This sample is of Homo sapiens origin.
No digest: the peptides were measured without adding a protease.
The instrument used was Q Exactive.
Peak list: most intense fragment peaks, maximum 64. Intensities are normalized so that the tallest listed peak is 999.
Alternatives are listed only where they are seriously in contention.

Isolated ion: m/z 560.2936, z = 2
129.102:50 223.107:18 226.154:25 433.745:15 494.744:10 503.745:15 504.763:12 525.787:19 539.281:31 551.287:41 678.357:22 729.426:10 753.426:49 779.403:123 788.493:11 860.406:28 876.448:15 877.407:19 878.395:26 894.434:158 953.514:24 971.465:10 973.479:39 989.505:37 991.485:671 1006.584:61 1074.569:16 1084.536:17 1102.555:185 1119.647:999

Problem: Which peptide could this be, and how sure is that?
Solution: KPDTFRDQL
Estimated confidence: very high, 99%

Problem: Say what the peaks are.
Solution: 226.154 [b2]; 494.744 [b8^2+]; 551.287 [p-18^2+]; 678.357 [y5]; 779.403 [y6]; 877.407 [y7-17]; 894.434 [y7]; 971.465 [b8-17]; 973.479 [y8-18]; 991.485 [y8]

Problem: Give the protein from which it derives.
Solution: COMM domain-containing protein 5 (COMMD5, Q9GZQ3), residues 105 to 113.

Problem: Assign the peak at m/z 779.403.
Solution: The peak at m/z 779.403 is the ion y6, which here means the last 6 residues (TFRDQL), charge 1+.